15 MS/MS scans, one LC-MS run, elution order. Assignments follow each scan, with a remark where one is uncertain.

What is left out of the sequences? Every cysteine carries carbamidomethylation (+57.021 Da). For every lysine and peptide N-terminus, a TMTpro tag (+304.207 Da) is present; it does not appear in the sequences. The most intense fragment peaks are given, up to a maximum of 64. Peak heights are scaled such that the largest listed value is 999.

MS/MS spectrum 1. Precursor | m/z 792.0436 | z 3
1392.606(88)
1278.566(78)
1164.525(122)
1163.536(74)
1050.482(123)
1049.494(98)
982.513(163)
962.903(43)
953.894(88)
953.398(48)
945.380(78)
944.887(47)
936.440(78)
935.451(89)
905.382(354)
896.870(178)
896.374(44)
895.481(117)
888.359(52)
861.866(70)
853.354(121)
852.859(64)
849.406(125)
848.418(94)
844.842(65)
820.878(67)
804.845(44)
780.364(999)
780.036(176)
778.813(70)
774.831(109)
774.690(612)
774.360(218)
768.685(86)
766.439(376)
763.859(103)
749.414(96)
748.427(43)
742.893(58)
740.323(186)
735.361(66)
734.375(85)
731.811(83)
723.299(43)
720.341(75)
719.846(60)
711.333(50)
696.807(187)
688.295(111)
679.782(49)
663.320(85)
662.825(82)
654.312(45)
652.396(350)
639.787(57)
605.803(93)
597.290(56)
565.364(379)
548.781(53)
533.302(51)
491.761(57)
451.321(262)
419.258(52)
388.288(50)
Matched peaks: y1 (451.321); y2 (565.364); y3 (652.396); y4 (766.439); y5 (895.481); y6 (982.513); y6²⁺ (491.761); y7²⁺ (548.781); y8²⁺ (605.803); y9²⁺ (662.825); y10²⁺ (719.846); y12²⁺ (820.878); b1 (419.258); b2 (533.302); b4 (734.375); b5 (849.406); b6 (936.440); b7 (1050.482); b8 (1164.525); b9 (1278.566); b10 (1392.606); y4-H2O (748.427); y4-NH3 (749.414); y8-NH3²⁺ (597.290); y9-NH3²⁺ (654.312); y10-NH3²⁺ (711.333)
Peptide candidates:
1. NNSNN(deam)SNNNNSENSNK, probability 30%
2. NNSNNSN(deam)NNNSENSNK, probability 30%
3. NNSN(deam)NSNNNNSENSNK, probability 20%
4. NNSNNSNN(deam)NNSENSNK, probability 10%
Too few site-determining ions to place the modification firmly.

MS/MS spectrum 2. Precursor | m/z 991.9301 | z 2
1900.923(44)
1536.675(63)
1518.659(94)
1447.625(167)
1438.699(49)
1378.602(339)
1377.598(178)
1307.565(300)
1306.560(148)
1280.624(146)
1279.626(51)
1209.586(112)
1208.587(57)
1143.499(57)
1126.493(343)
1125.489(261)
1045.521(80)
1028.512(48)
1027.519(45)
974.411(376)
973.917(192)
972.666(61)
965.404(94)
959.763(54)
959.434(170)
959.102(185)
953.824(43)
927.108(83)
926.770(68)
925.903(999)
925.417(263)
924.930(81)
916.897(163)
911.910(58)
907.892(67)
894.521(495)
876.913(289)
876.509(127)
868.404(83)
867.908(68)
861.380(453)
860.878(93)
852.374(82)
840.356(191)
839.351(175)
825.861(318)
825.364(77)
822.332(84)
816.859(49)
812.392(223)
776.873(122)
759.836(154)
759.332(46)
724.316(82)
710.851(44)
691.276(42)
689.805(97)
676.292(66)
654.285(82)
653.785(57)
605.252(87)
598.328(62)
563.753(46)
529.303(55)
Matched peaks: y6 (605.252); y7 (676.292); y8 (839.351); b2 (529.303); b8 (1143.499); b9 (1306.560); b9²⁺ (653.785); b10 (1377.598); b13²⁺ (825.364); b14²⁺ (860.878); y8-NH3 (822.332); b3-H3PO4 (598.328); b8-H3PO4 (1045.521); b8-H2O (1125.489); b9-H3PO4 (1208.587); b10-H3PO4 (1279.626); b12-H2O²⁺ (759.332); b9²⁺ iso1 (654.285); b12-H2O²⁺ iso1 (759.836); b13²⁺ iso1 (825.861); y8 iso1 (840.356); b14²⁺ iso1 (861.380); b8-H2O iso1 (1126.493); b9-H3PO4 iso1 (1209.586); b10-H3PO4 iso1 (1280.624); b9 iso1 (1307.565); b10 iso1 (1378.602)
Peptide candidates:
1. SHS(ph)SSSSVYASANAEN isolated at M+1, probability 35%
2. SHSSSS(ph)SVYASANAEN isolated at M+1, probability 20%
3. SHSSS(ph)SSVYASANAEN isolated at M+1, probability 20%
4. SHSS(ph)SSSVYASANAEN isolated at M+1, probability 15%
Too few site-determining ions to place the modification firmly.

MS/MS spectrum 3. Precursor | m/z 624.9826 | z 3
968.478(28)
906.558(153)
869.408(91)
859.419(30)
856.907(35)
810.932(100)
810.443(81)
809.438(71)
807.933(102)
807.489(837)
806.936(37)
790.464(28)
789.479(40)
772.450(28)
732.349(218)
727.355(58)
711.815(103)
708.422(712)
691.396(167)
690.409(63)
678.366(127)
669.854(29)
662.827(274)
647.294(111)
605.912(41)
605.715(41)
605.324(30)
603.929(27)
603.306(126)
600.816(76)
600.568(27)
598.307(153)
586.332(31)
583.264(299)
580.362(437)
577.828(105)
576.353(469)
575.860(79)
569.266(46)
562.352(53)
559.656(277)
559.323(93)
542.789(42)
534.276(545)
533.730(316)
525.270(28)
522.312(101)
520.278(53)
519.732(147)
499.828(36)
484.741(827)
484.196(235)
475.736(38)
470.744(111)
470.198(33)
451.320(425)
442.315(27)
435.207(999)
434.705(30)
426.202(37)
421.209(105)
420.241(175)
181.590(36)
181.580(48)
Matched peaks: y1 (451.320); y2 (580.362); y3 (708.422); y4 (807.489); y5 (906.558); y6²⁺ (522.312); y9²⁺ (727.355); b1 (420.241); b5²⁺ (484.196); b6²⁺ (533.730); b7²⁺ (583.264); b8²⁺ (647.294); b9²⁺ (711.815); y2-H2O (562.352); y3-H2O (690.409); y3-NH3 (691.396); y4-H2O (789.479); y4-NH3 (790.464); y7-H2O²⁺ (577.828); y9-H3PO4²⁺ (678.366); b3-H3PO4 (603.306); b4-H3PO4 (732.349); b5-H3PO4 (869.408); b5-H3PO4²⁺ (435.207); b6-H3PO4 (968.478); b6-H3PO4²⁺ (484.741); b8-H3PO4²⁺ (598.307); b9-H3PO4²⁺ (662.827)
Peptide candidates:
1. DNS(ph)EHVVQEK, probability 99%

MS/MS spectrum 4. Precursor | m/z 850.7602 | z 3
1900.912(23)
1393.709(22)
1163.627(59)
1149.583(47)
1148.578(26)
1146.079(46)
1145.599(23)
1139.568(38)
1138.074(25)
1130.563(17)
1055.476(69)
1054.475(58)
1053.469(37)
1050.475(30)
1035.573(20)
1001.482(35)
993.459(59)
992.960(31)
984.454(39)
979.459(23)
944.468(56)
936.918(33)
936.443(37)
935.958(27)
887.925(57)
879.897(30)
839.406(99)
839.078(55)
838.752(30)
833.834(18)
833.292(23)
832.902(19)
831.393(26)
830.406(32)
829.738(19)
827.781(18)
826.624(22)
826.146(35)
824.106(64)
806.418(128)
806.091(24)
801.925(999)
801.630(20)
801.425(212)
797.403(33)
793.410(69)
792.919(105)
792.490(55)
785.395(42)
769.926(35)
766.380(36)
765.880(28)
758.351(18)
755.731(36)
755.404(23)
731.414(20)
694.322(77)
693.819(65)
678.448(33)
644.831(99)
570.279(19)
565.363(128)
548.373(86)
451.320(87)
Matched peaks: y1 (451.320); y2 (565.363); y3 (678.448); y4 (792.490); y6 (1035.573); y7 (1163.627); b9²⁺ (693.819); b14²⁺ (992.960); b4-H3PO4 (731.414); b7-H2O²⁺ (570.279); b9-H3PO4²⁺ (644.831); b11-H3PO4²⁺ (765.880); b12-H3PO4²⁺ (830.406); b14-NH3²⁺ (984.454); b9²⁺ iso1 (694.322); b11-H3PO4²⁺ iso1 (766.380); b14²⁺ iso1 (993.459)
Peptide candidates:
1. RSNS(ph)NTINDQNENINK isolated at M+1, probability 40%
2. RSNSNT(ph)INDQNENINK isolated at M+1, probability 30%
3. RS(ph)NSNTINDQNENINK isolated at M+1, probability 25%
Too few site-determining ions to place the modification firmly.

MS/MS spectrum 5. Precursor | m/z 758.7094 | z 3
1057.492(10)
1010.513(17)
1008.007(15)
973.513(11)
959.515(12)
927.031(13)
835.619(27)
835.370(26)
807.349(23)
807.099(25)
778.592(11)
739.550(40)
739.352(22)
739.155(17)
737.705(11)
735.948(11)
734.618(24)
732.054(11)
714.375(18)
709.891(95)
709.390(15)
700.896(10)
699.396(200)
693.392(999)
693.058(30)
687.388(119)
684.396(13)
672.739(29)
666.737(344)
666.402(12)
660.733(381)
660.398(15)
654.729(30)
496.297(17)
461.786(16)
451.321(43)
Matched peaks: y1 (451.321); y5²⁺ (461.786); y6-H3PO4²⁺ (496.297)
Peptide candidates:
1. S(ph)NKS(ph)S(ph)SVREK, probability 60%
2. S(ph)NKS(ph)SS(ph)VREK, probability 10%
3. something unlisted, probability 30%
Too few site-determining ions to place the modification firmly.

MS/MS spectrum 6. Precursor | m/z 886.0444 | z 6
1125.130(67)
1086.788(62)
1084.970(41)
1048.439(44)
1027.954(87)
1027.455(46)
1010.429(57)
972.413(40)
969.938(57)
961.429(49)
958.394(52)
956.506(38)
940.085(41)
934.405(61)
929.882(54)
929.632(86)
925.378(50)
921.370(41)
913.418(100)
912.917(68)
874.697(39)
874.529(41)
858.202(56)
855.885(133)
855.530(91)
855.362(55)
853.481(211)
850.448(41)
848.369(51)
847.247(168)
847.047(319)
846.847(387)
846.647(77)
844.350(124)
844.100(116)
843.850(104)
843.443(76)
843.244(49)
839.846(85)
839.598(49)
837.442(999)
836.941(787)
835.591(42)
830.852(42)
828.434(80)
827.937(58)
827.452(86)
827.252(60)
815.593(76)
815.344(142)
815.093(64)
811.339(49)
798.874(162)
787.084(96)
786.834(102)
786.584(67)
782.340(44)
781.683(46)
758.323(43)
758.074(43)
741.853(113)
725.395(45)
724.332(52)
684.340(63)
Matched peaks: y3 (725.395); y8²⁺ (684.340); y9²⁺ (741.853); y10²⁺ (798.874); y12²⁺ (912.917); y13²⁺ (969.938); y14²⁺ (1027.455); b12³⁺ (724.332); b14³⁺ (781.683); b19³⁺ (972.413); b20³⁺ (1010.429); b21³⁺ (1048.439); y13-NH3²⁺ (961.429); y12²⁺ iso1 (913.418); y14²⁺ iso1 (1027.954)
Peptide candidates:
1. Y(ph)HQQDKSDHNNDGDNNNDDNNNDNNNNDDNYHLCNK isolated at M+1, probability 60%
2. something unlisted, probability 40%

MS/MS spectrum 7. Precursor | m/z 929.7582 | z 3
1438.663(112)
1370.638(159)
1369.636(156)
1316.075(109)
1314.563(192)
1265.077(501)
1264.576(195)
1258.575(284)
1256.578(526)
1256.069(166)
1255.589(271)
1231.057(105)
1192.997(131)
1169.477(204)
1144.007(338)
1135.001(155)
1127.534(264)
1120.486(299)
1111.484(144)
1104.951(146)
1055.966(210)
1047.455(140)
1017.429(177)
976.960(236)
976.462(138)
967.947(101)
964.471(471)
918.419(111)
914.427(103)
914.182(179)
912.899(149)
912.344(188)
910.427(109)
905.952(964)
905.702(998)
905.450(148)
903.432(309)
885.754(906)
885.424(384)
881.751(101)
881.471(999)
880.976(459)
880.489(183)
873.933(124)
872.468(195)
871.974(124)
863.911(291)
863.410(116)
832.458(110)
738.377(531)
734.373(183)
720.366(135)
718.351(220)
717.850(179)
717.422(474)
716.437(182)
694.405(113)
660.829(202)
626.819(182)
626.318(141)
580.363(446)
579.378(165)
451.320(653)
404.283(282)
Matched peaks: y1 (451.320); y2 (580.363); y3 (717.422); b1 (404.283); b4 (738.377); b6 (964.471); b7 (1127.534); b8 (1255.589); b9 (1369.636); y7-NH3 (1314.563); b4-H2O (720.366); b10-H2O (1438.663); b9 iso1 (1370.638)
Peptide candidates:
1. VSSCPEYQNSNEQY(ph)HQ(deam)K, probability 60%
2. VSSCPEYQNSNEQ(deam)Y(ph)HQK, probability 15%
3. VSSCPEYQNSN(deam)EQY(ph)HQK, probability 5%
4. something unlisted, probability 20%

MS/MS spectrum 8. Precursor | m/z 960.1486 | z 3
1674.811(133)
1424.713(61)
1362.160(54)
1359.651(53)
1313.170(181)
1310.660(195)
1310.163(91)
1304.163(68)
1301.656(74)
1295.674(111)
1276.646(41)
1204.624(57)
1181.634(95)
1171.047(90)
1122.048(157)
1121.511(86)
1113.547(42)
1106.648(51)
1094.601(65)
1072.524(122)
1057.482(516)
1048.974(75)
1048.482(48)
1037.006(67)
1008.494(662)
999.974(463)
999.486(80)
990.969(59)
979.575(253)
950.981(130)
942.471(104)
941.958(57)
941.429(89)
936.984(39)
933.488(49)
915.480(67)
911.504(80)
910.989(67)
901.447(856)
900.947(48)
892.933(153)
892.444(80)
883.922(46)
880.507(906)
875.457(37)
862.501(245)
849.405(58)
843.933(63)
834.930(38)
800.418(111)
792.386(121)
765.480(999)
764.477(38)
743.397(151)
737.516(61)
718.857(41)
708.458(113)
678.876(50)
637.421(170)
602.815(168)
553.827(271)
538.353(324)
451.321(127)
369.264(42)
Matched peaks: y1 (451.321); y2 (538.353); y3 (637.421); y4 (708.458); y5 (765.480); y6 (880.507); y7 (979.575); y8 (1094.601); y9 (1181.634); y10 (1295.674); y11 (1424.713); y13 (1674.811); b1 (737.516); b1²⁺ (369.264); b5 (1204.624); b5²⁺ (602.815); b8²⁺ (792.386); b9²⁺ (849.405); b12²⁺ (999.974); b13²⁺ (1057.482); b15²⁺ (1121.511); b16²⁺ (1171.047); y6-H2O (862.501); b5-H3PO4 (1106.648); b5-H3PO4²⁺ (553.827); b7-H3PO4²⁺ (678.876); b7-H2O²⁺ (718.857); b8-H3PO4²⁺ (743.397); b9-H3PO4²⁺ (800.418); b10-H3PO4²⁺ (843.933); b10-H2O²⁺ (883.922); b11-H3PO4²⁺ (901.447); b11-H2O²⁺ (941.429); b12-H3PO4²⁺ (950.981); b12-H2O²⁺ (990.969); b13-H3PO4²⁺ (1008.494); b13-H2O²⁺ (1048.482); b13-NH3²⁺ (1048.974); b14-H3PO4²⁺ (1037.006); b15-H3PO4²⁺ (1072.524); b16-H3PO4²⁺ (1122.048)
Peptide candidates:
1. KAS(ph)NDSYENSDVN(deam)GAVSK, probability 90%

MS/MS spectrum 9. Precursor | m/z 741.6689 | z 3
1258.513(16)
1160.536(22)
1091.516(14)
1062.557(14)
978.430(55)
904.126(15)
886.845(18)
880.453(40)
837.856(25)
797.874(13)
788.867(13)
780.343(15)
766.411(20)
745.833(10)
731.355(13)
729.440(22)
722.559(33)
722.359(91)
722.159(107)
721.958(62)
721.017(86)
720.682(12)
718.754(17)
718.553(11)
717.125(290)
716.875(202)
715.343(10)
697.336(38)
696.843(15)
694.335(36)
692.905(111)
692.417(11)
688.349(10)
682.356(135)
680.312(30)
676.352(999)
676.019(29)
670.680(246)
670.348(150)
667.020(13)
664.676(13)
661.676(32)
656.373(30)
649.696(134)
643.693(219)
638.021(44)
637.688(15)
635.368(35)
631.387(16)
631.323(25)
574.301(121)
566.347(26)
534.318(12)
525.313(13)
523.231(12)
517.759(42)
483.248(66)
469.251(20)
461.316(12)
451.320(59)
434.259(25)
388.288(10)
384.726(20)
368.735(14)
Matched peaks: y1 (451.320); y2 (566.347); y5 (978.430); y6 (1091.516); y7 (1258.513); b1 (461.316); b5²⁺ (483.248); b8²⁺ (680.312); b9²⁺ (745.833); b11²⁺ (886.845); y3-H3PO4 (635.368); y4-H3PO4 (766.411); y5-H3PO4 (880.453); y7-H3PO4 (1160.536); b3-H3PO4 (631.387); b4-H3PO4²⁺ (384.726); b5-H3PO4²⁺ (434.259); b6-H3PO4²⁺ (517.759); b7-H3PO4²⁺ (574.301); b8-H3PO4²⁺ (631.323); b9-H3PO4²⁺ (696.843); b10-H3PO4²⁺ (780.343); b11-H3PO4²⁺ (837.856)
Peptide candidates:
1. RTS(ph)HVS(ph)INMS(ph)DK, probability 70%
2. RT(ph)SHVS(ph)INMS(ph)DK, probability 30%
Too few site-determining ions to place the modification firmly.

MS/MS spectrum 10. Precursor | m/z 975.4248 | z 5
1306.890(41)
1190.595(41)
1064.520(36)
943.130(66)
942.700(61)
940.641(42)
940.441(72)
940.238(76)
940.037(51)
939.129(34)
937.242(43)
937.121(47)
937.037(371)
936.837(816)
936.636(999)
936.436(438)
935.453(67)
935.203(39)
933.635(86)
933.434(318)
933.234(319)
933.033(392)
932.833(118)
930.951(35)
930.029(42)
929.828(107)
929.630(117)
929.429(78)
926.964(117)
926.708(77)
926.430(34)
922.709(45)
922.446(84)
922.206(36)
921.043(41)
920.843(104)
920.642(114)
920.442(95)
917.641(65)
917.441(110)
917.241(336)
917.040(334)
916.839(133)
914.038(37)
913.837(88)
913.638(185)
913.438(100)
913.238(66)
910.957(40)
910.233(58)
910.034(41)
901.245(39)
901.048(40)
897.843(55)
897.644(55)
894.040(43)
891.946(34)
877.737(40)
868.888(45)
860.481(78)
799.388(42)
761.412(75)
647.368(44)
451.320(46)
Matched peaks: y1 (451.320); y7²⁺ (799.388); b3 (647.368); b4 (761.412); b5 (860.481); b8 (1190.595); b13²⁺ (891.946)
Peptide candidates:
1. ENVNVTNDDINIHSMVSNHHS(ph)DHS(ph)DHS(ph)NKS(ph)EK, probability 10%
2. ENVNVTNDDINIHSMVS(ph)NHHS(ph)DHSDHS(ph)NKS(ph)EK, probability 10%
3. ENVNVTNDDINIHSMVS(ph)NHHSDHS(ph)DHS(ph)NKS(ph)EK, probability 10%
4. ENVNVTNDDINIHS(ph)MVSNHHS(ph)DHSDHS(ph)NKS(ph)EK, probability 5%
5. something unlisted, probability 65%
Too few site-determining ions to place the modification firmly.

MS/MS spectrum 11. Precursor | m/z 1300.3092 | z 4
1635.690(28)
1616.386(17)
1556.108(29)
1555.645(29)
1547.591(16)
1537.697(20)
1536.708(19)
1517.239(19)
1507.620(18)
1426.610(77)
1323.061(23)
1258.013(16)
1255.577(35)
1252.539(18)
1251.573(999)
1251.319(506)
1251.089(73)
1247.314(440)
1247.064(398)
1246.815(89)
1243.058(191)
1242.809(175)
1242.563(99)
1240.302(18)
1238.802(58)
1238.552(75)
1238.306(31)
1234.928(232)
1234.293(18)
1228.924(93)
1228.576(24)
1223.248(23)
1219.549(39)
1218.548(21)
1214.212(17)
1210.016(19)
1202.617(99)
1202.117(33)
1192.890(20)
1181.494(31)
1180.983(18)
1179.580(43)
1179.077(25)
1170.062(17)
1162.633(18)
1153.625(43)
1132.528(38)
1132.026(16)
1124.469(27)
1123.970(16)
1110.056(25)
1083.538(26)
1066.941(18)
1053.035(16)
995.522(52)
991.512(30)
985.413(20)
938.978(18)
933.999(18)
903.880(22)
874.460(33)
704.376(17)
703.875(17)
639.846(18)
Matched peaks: y8²⁺ (639.846); y9²⁺ (703.875); y12²⁺ (874.460); y13²⁺ (938.978); y14²⁺ (995.522); y15²⁺ (1053.035); y16²⁺ (1110.056); b10 (1426.610); b11 (1555.645); b13²⁺ (903.880); b14²⁺ (985.413); b15²⁺ (1066.941); b16²⁺ (1123.970); b17²⁺ (1180.983); b20²⁺ (1323.061); b19-NH3²⁺ (1258.013); y9²⁺ iso1 (704.376); b16²⁺ iso1 (1124.469); b17²⁺ iso1 (1181.494)
Peptide candidates:
1. DSTENNMNTDEHNYYNNGNIS(ph)S(ph)NDLENNIQTNNRNNNK isolated at M+1, probability 65%
2. DSTENNMNTDEHNYYNN(deam)GNIS(ph)S(ph)NDLENNIQTNNRNNNK, probability 10%
3. DSTENNMNTDEHNYYNNGNIS(ph)S(ph)N(deam)DLENNIQTNNRNNNK, probability 5%
4. something unlisted, probability 20%
The extra dalton could be deamidation or an isotope peak.

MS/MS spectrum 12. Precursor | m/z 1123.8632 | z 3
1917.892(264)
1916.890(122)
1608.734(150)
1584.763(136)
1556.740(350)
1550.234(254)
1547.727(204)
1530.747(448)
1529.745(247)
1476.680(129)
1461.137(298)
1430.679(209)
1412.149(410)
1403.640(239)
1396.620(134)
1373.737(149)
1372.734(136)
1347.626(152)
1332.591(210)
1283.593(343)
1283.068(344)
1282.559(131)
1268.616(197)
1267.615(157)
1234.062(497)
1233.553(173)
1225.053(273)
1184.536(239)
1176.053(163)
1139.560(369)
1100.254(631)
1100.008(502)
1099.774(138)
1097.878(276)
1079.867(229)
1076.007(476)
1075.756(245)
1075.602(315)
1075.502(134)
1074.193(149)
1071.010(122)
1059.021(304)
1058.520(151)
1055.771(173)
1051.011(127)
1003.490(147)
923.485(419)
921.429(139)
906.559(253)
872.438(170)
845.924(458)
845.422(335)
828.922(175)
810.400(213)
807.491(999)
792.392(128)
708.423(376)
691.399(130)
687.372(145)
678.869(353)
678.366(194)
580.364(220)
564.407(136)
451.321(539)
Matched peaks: y1 (451.321); y2 (580.364); y3 (708.423); y4 (807.491); y5 (906.559); y9 (1373.737); y9²⁺ (687.372); b11 (1608.734); y3-NH3 (691.399); y9-H2O²⁺ (678.366); y15-H2O²⁺ (1003.490)
Peptide candidates:
1. CGSTVIT(ph)DQYVSGQ(deam)DNSEHVVQEK, probability 30%
2. CGSTVIT(ph)DQYVSGQDNSEHVVQEK isolated at M+1, probability 25%
3. CGST(ph)VITDQYVSGQDNSEHVVQEK isolated at M+1, probability 10%
4. CGSTVIT(ph)DQ(deam)YVSGQDNSEHVVQEK, probability 10%
5. something unlisted, probability 25%

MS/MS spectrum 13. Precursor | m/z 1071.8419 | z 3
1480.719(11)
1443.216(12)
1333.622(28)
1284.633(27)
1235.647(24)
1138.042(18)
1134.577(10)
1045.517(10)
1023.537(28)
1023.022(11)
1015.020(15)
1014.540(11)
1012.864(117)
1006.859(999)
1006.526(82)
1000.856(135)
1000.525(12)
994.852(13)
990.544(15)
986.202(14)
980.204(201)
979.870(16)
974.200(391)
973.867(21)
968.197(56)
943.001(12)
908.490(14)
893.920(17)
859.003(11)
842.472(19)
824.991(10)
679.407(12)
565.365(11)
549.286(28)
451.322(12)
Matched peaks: y1 (451.322); y2 (565.365); y3 (679.407); y4 (842.472); y6 (1134.577); b2 (549.286); b6 (990.544)
Peptide candidates:
1. EDTLNLS(ph)RKS(ph)S(ph)YEYNNK, probability 55%
2. EDT(ph)LNLS(ph)RKSS(ph)YEYNNK, probability 10%
3. EDT(ph)LNLSRKS(ph)S(ph)YEYNNK, probability 10%
4. EDT(ph)LNLS(ph)RKS(ph)SYEYNNK, probability 5%
5. something unlisted, probability 20%
Too few site-determining ions to place the modification firmly.

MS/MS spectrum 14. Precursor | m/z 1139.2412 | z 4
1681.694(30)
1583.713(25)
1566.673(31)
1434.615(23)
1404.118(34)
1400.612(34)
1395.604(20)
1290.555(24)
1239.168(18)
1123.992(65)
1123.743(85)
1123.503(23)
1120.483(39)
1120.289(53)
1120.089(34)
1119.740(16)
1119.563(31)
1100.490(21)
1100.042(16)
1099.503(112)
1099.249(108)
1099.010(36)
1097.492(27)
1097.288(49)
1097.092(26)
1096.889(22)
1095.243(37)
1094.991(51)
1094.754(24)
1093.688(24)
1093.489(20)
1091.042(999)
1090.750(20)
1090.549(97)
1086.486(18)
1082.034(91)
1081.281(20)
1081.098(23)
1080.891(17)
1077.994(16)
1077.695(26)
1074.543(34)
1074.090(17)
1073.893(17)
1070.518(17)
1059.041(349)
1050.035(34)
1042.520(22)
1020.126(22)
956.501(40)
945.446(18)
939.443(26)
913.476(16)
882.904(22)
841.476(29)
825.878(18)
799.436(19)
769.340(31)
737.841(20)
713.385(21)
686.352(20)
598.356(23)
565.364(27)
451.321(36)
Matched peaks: y1 (451.321); y2 (565.364); y4 (841.476); y5 (956.501); y6 (1119.563); y9 (1566.673); y19²⁺ (1395.604); b9 (1400.612); b10²⁺ (769.340); b11²⁺ (825.878); b12²⁺ (882.904); b13²⁺ (939.443); b15²⁺ (1077.994)
Peptide candidates:
1. QM(ox)NNANEYDHININYDSNDECLET(ph)HYDFENK, probability 35%
2. QM(ox)NNANEYDHININYDS(ph)NDECLETHYDFENK, probability 25%
3. QM(ox)NNANEYDHININYDSNDECLETHY(ph)DFENK, probability 15%
4. QM(ox)NNANEYDHININY(ph)DSNDECLETHYDFENK, probability 15%
Too few site-determining ions to place the modification firmly.

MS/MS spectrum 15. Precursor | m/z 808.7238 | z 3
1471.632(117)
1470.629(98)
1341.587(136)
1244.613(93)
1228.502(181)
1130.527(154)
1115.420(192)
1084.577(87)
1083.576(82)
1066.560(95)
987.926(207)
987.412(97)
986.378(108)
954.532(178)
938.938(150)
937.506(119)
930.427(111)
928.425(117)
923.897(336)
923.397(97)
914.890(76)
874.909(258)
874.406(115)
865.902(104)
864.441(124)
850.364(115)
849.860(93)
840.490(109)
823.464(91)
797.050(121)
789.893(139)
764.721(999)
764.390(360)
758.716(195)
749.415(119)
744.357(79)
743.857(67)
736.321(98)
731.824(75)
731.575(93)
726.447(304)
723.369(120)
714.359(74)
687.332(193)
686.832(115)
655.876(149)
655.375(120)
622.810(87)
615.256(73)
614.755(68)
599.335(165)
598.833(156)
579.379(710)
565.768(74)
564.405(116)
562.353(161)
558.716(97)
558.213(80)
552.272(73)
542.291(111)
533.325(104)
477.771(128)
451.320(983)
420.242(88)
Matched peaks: y4 (840.490); y5 (954.532); y5²⁺ (477.771); y6 (1083.576); y6²⁺ (542.291); y7²⁺ (598.833); y4-NH3 (823.464); y5-NH3 (937.506); y6-NH3 (1066.560); y7²⁺ iso1 (599.335); y6 iso1 (1084.577)
Peptide candidates:
1. GFDCTDNNIENM(ox)KEL, probability 35%
2. something unlisted, probability 65%

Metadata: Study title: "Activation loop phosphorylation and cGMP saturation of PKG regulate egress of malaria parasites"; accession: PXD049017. Sample organism: Plasmodium falciparum 3D7. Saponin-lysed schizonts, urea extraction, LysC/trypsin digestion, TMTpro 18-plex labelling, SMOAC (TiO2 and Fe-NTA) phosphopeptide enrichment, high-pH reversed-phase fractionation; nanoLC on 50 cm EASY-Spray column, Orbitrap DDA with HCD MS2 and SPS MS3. Sample conditions: strain: 3D7; material: schizonts; treatment: compound 2 for 2 h then washout for 15 min; extract: phosphopeptides (SMOAC TiO2 and Fe-NTA), high pH reversed-phase fraction; tmt mix: PKG-GFP control, pkg T695A and pkg T695E lines (rapamycin treated), 3 biological x 2 technical replicates; fraction: 4. The proteins had been digested by trypsin. Acquisition: CID on Orbitrap Eclipse.